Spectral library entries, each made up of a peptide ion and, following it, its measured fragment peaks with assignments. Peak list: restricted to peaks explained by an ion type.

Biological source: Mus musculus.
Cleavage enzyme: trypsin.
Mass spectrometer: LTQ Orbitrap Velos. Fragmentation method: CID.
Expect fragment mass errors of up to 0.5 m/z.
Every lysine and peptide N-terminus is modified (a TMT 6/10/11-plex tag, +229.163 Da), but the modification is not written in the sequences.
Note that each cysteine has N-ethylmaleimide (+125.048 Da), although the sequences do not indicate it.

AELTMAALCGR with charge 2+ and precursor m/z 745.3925
301.22;25 "b1"
402.33;25 "a2"
430.28;59 "b2"
543.36;27 "b3"
644.20;51 "y5"
715.39;29 "y6"
736.47;32 "prec-H2O^2+"
775.31;45 "b5"
846.34;100 "y7"
917.43;83 "b7"
947.33;49 "y8"
1030.57;57 "b8"
1060.45;71 "y9"
1189.50;52 "y10"
Probability correct: 99%

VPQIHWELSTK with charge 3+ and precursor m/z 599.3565
329.20;12 "b1"
376.26;24 "y1"
402.96;100 "b5^2+"
477.30;32 "y2"
478.36;10 "y2 iso1"
496.10;72 "b6^2+"
554.32;13 "b3"
560.27;84 "b7^2+"
564.36;73 "y3"
593.62;26 "prec-H2O^3+"
616.79;29 "b8^2+"
667.43;50 "b4"
668.36;28 "b4 iso1"
677.43;65 "y4"
678.40;29 "y4 iso1"
804.47;29 "b5"
805.45;19 "b5 iso1"
806.41;54 "y5"
807.45;31 "y5 iso1"
992.53;35 "y6"
993.56;28 "y6 iso1"
Probability correct: 99%

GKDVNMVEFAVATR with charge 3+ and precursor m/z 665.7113
380.18;100 "b3^2+"
429.87;13 "b4^2+"
486.83;44 "b5^2+"
517.38;12 "y5"
552.35;57 "b6^2+"
602.00;49 "b7^2+"
739.94;37 "b9^2+"
775.30;53 "b10^2+"
793.37;32 "y7"
825.06;26 "b11^2+"
860.52;16 "b12^2+"
911.00;20 "b13^2+"
1023.50;14 "y9"
1137.50;18 "y10"
1236.61;46 "y11"
Probability correct: 99%